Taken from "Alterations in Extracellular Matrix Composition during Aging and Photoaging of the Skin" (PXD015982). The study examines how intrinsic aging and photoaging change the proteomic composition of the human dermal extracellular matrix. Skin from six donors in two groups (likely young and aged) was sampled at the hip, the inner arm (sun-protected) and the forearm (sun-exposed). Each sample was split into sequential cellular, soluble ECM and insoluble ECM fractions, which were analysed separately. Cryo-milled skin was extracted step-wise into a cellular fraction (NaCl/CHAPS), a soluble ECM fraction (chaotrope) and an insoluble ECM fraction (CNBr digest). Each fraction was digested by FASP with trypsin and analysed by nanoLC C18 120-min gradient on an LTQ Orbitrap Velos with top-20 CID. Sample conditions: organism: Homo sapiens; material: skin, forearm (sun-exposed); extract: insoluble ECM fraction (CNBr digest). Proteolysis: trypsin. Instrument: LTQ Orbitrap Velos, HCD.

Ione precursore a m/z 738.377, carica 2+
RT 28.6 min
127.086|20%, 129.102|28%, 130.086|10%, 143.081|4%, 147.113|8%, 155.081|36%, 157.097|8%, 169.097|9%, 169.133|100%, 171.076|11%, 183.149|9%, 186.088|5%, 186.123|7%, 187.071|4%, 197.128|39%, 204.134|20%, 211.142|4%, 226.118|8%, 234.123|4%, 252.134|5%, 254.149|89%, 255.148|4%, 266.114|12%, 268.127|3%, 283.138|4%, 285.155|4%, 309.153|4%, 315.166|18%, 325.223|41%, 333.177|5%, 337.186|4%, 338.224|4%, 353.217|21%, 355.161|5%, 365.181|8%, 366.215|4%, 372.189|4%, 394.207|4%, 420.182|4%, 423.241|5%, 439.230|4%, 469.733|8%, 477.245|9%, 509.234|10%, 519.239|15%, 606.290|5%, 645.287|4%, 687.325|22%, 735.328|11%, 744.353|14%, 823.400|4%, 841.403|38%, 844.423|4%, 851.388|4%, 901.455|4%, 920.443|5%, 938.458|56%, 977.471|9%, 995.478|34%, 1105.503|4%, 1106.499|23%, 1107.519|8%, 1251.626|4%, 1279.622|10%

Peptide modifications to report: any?
Negative.

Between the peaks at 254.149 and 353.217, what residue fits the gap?
With a residue mass of 99.068, valine (V) matches the gap of 99.068.

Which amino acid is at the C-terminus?
K (lysine).

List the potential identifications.
PVGVQGPPGPAGEEGK (99%)

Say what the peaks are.
y1 at 147.11, y2 at 204.13, y3 at 333.18, y5 at 519.24, y7 at 687.33, y8 at 744.35, y9 at 841.40, y10 at 938.46, y10²⁺ at 469.73, y11 at 995.48, y14 at 1279.62, b2 at 197.13, b3 at 254.15, b4 at 353.22, y1-H2O at 129.10, y1-NH3 at 130.09, y2-H2O at 186.12, y3-H2O at 315.17, y9-H2O at 823.40, y10-H2O at 920.44, y11-H2O at 977.47, y12-NH3 at 1106.50, a2 at 169.13, a4 at 325.22, int. GP-CO at 127.09, int. GP at 155.08, int. VG at 157.10, int. PA at 169.10, int. QG at 186.09, int. GE at 187.07, int. GPA at 226.12, int. GPP at 252.13, int. QGP at 283.14, int. GVQ at 285.16, int. GPPG at 309.15, int. PAGE at 355.16, int. PPGPAG at 477.25, int. PGPAGE at 509.23

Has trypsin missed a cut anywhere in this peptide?
No, none.

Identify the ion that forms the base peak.
What appears at m/z 169.133 is a2, namely the first 2 residues (PV), charge 1+, minus CO.

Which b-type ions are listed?
b2, b3 and b4.